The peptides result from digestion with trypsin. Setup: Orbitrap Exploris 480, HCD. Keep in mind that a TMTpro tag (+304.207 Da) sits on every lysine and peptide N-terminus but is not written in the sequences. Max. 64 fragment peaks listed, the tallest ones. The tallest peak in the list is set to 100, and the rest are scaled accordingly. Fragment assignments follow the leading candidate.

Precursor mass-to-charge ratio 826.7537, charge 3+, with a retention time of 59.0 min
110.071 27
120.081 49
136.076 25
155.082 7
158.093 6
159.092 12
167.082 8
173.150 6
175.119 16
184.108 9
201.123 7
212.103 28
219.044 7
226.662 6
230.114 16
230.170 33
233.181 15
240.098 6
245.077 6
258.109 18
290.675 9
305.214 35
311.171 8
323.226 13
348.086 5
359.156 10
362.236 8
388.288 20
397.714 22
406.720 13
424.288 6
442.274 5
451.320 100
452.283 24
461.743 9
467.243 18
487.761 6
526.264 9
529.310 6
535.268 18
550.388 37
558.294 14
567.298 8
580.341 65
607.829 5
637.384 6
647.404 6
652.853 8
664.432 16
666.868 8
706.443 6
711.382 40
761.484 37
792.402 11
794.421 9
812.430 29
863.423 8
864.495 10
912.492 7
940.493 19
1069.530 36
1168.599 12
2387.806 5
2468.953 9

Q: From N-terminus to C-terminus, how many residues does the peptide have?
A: It has 16 residues.

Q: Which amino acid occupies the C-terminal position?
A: K, lysine.

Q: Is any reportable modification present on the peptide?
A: The answer is no.

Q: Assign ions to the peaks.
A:
m/z 120.08: F immonium
m/z 184.11: internal PN-CO
m/z 212.10: internal PN
m/z 219.04: internal CD
m/z 230.11: internal TQ
m/z 240.10: internal QE-H2O
m/z 245.08: internal DE
m/z 258.11: internal QE
m/z 305.21: tag ion
m/z 311.17: internal PNV
m/z 348.09: internal CDE
m/z 359.16: internal TQE
m/z 424.29: a1
m/z 451.32: y1
m/z 452.28: b1
m/z 550.39: y2
m/z 580.34: b2
m/z 647.40: y3-NH3
m/z 664.43: y3
m/z 711.38: b3
m/z 761.48: y4
m/z 794.42: b4-H2O
m/z 812.43: b4
m/z 864.50: y5
m/z 912.49: a5
m/z 940.49: b5
m/z 1069.53: b6
m/z 1168.60: b7

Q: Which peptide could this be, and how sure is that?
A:
1. FQMTQEVVCDECPNVK (very strong)